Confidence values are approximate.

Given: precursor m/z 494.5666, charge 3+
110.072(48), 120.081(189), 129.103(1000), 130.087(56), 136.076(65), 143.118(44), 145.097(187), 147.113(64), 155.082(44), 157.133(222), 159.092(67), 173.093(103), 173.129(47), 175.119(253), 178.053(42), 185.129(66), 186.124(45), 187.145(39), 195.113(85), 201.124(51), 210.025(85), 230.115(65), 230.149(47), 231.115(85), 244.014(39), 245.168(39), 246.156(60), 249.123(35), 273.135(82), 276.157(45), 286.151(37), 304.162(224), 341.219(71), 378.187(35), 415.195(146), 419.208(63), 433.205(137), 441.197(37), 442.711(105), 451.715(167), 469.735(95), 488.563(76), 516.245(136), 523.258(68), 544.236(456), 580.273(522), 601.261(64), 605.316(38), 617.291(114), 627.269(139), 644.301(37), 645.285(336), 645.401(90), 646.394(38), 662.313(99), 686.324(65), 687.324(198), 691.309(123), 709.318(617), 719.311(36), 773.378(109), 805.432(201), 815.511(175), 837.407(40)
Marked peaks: imm F (120.081); y1 (175.119); TK internal (230.149); b2 (286.151); y2 (304.162); b6-18^2 (378.187); b3 (415.195); y6^2 (419.208); y3 (433.205); b7-18^2 (442.711); b7^2 (451.715); y7^2 (469.735); prec-18^3 (488.563); b8-18^2 (516.245); b4 (544.236); y4 (580.273); a5 (617.291); b5-18 (627.269); b5 (645.285); y5-18 (691.309); y5 (709.318); b6 (773.378); y6 (837.407)
Sequence: REEETKEFEER
Confidence: 0.99
Modified residues: none | Chemical formula: C61H96N18O25 | Theoretical neutral mass: 1480.6794 Da | Bond coverage: 9 of 10 | Source protein: Small ribosomal subunit protein uS5 (rpsE, P66578) | Position in protein: 4-14 | Species: Staphylococcus aureus | Measured neutral mass: 1480.678 Da

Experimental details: The sample is from Staphylococcus aureus. Cytoplasmic protein extracts from cells grown 6 h, trypsin digestion, label-free spectral count nanoLC-MS/MS (TripleTOF 5600 or Q Exactive), in triplicate. The digestion used trypsin.